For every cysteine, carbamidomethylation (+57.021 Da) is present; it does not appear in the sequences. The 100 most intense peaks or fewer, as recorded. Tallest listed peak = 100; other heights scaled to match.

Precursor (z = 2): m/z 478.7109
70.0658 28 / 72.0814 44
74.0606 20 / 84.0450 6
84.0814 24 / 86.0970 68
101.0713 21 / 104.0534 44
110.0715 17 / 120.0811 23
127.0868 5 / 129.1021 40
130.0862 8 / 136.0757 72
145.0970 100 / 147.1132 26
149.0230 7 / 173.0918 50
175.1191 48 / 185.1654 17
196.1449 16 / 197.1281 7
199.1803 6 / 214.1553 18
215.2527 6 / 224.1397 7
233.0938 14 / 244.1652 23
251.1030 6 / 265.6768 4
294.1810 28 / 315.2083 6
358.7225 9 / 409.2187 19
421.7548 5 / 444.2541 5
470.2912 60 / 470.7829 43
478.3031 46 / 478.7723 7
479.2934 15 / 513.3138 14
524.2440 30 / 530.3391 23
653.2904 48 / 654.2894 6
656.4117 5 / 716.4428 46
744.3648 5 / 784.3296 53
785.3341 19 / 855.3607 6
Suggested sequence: TAMEDYAR (prob. 99%)
Molecular formula: C39H61N11O15S | Source protein: Threonine--tRNA ligase (thrS, Q0RFD7) | Residues: 326-333 | Species: Frankia alni | Measured neutral mass: 955.407 Da
Fragment assignments: 74.0606 = a1, 84.0450 = imm(E-H2O), 104.0534 = imm(M), 136.0757 = imm(Y), 145.0970 = a2, 173.0918 = b2, 175.1191 = y1, 409.2187 = y3, 524.2440 = y4, 653.2904 = y5, 654.2894 = y5 13C, 784.3296 = y6, 785.3341 = y6 13C, 855.3607 = y7

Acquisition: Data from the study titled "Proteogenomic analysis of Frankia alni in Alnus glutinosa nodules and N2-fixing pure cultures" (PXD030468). The sample derives from Frankia alni. Proteolysis was carried out with trypsin. Analysis was carried out on Q Exactive HF.